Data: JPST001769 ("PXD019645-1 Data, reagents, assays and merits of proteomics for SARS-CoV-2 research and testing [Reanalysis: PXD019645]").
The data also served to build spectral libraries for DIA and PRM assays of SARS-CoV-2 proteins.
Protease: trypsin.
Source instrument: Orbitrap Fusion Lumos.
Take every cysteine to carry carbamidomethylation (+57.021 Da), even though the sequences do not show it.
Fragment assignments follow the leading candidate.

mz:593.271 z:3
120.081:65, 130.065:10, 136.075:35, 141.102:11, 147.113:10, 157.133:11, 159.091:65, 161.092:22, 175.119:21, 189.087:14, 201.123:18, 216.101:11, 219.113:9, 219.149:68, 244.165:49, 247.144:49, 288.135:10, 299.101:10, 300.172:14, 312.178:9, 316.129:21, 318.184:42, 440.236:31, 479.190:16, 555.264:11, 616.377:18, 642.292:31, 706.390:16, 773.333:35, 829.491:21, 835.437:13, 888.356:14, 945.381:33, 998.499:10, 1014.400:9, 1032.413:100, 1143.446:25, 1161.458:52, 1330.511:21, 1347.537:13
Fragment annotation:
- 175.119: y1 +R
- 312.178: y2 +H
- 440.236: y3 +Q
- 555.264: y4 +D
- 642.292: y5 +S
- 773.333: y6 +M
- 888.356: y7 +D
- 945.381: y8 +G
- 1032.413: y9 +S
- 1161.458: y10 +E
- 1347.537: y11 +W
- 247.144: b2 +VF
- 318.184: b3 +A
- 1014.400: y9-H2O
- 1143.446: y10-H2O
- 1330.511: y11-NH3
- 300.172: b3-H2O
- 219.149: a2
- 219.113: int. FA
- 288.135: int. WE-CO
- 316.129: int. WE
- 120.081: immonium F
- 159.091: immonium W
Leading candidate: VFALWESGDMSDQHR, probability 0.99
Share of listed intensity explained: 72%
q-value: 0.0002